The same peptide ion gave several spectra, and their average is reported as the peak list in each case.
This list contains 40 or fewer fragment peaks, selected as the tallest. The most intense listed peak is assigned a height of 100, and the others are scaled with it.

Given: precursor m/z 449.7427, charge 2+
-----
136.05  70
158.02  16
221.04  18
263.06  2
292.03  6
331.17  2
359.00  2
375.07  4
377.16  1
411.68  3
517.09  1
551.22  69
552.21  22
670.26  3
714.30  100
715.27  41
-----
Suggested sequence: AIYGATFR - 90%
Theoretical neutral mass: 897.4709 Da; Order taken from the database: A1-I2, G4-R8
Fragment assignments: 551.22: y5, 714.30: y6, 158.02: y1-NH3, 136.05: immonium Y, 552.21: y5 isotope, 715.27: y6 isotope

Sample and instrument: This sample is of Zea mays origin. The fragmentation method was HCD. Fragment tolerance: 0.5 m/z.